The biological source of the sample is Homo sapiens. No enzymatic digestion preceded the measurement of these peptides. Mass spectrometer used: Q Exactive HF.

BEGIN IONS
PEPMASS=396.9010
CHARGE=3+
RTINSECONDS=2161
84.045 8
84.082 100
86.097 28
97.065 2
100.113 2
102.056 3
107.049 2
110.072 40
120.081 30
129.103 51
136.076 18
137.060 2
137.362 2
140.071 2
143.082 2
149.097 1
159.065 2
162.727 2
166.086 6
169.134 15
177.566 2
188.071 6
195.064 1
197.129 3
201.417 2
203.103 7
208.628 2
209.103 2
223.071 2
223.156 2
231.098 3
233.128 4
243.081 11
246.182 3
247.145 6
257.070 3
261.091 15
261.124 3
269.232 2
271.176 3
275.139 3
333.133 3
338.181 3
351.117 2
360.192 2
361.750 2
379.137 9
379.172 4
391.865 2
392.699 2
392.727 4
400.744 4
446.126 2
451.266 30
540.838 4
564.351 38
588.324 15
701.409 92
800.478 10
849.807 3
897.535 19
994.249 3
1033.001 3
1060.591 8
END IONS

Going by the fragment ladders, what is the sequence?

With a charge of 3+, the precursor at m/z 396.9010 amounts to 1187.681 Da as a neutral molecule.

y fragments, read from the C-terminus, starting with one water and one proton (19.018):
y 451.266: +432.248 = a gap that this step does not resolve
y 564.351: +113.085 = L/I
y 701.409: +137.058 = H
y 800.478: +99.069 = V
y 897.535: +97.057 = P
y 1060.591: +163.056 = Y
Subtracting the last y ion from MH+: 128.10 = K

What the steps support is KYPVHL<432.248>; they leave the rest open. I and L are not distinguished.

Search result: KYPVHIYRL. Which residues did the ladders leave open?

YRL accounts for the 432.248 gap (calc. 432.249).
Total: 1187.682 Da calculated, 1187.681 Da from the precursor.

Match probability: 99%
Annotated peaks: 84.082 -> immonium K-NH3 | 86.097 -> immonium L/I | 110.072 -> immonium H | 136.076 -> immonium Y | 169.134 -> int(PV-CO) | 197.129 -> int(PV) | 233.128 -> int(YP-CO) | 261.124 -> int(YP) | 271.176 -> y2-NH3 | 275.139 -> b2-NH3 | 360.192 -> int(YPV) | 400.744 -> y6 2+ | 451.266 -> y3 | 564.351 -> y4 | 701.409 -> y5 | 800.478 -> y6 | 897.535 -> y7 | 1060.591 -> y8